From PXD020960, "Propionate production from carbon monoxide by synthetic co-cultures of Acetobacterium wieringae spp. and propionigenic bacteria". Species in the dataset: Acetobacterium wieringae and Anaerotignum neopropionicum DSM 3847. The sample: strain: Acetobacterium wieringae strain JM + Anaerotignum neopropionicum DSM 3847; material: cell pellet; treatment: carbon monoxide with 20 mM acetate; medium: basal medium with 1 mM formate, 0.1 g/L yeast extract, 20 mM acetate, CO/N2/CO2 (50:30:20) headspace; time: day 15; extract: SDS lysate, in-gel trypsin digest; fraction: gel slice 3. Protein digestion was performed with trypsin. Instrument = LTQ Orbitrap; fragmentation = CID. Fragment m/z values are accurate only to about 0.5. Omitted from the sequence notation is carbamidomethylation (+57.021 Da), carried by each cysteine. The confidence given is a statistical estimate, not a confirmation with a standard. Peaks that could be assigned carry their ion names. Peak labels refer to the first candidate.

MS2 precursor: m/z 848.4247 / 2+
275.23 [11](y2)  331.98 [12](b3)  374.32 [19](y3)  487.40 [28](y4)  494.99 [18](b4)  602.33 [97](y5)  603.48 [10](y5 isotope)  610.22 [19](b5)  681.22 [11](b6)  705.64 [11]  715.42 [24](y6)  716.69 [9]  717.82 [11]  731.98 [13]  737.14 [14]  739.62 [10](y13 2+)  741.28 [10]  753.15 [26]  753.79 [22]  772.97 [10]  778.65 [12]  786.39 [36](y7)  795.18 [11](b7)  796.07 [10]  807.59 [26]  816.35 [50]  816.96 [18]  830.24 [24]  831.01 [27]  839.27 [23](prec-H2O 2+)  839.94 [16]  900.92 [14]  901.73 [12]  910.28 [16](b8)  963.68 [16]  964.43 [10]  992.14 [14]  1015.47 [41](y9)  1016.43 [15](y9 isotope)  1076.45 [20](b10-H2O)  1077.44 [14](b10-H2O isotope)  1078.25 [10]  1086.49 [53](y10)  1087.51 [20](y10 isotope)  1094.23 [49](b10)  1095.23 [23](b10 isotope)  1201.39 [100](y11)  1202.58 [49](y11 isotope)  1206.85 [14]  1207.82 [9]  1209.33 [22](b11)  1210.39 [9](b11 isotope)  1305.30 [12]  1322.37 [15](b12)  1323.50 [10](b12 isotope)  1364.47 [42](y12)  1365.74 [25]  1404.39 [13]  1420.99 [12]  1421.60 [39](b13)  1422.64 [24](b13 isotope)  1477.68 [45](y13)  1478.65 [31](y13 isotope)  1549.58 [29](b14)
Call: AM[Oxidation]LYDANDAIDLVQK, 90%
Formula: C73H118N18O26S | Theoretical neutral mass: 1694.8185 Da | Precursor mass error: +9.6 ppm | Explained intensity: 68% | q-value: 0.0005 | From protein: Large ribosomal subunit protein uL1 (rplA, A0A136WC82) | Species: Anaerotignum neopropionicum | Residues the ladder does not order: A1-M2